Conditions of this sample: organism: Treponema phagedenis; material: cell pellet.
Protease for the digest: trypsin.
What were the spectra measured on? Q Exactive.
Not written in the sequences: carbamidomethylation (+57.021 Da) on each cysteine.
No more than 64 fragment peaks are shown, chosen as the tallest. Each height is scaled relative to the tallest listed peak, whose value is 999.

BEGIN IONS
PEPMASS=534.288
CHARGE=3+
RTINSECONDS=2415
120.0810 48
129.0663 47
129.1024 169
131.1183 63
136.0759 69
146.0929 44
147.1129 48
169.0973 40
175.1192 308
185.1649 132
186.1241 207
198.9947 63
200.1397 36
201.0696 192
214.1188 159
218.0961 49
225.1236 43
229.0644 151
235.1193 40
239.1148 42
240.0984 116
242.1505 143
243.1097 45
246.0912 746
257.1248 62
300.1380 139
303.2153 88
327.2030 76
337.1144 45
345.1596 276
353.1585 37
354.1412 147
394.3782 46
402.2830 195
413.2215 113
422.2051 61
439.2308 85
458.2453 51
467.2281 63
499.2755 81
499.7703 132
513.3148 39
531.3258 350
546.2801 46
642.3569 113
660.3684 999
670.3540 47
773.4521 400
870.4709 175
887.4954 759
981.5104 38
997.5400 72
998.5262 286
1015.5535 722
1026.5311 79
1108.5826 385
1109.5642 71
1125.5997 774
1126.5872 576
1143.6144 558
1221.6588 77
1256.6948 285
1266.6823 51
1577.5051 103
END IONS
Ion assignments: 175.1192 y1+ +R, 303.2153 y2+ +K, 402.2830 y3+ +V, 531.3258 y4+ +E, 660.3684 y5+ +E, 773.4521 y6+ +I, 887.4954 y7+ +N, 1015.5535 y8+ +Q, 1143.6144 y9+ +Q, 1256.6948 y10+ +I, 246.0912 b2+ +MN, 345.1596 b3+ +V, 458.2453 b4+ +I, 513.3148 y4-H2O+, 642.3569 y5-H2O+, 870.4709 y7-NH3+, 997.5400 y8-H2O+, 998.5262 y8-NH3+, 499.2755 y8-H2O++, 499.7703 y8-NH3++, 1125.5997 y9-H2O+, 1126.5872 y9-NH3+, 229.0644 b2-NH3+, 218.0961 a2+, 186.1241 NV-CO internal, 214.1188 NV internal, 242.1505 IQ internal, 243.1097 QN internal, 257.1248 QQ internal, 327.2030 NVI internal
Leading candidate: MNVIQQNIEEVKR, firm
PTMs: none; Molecular formula: C67H117N21O22S; Monoisotopic mass: 1599.8403 Da; Matched intensity: 76%; Bond coverage: 11 of 12; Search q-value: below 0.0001; Observed mass: 1599.842 Da; Order not fixed by the main ion series: M1-N2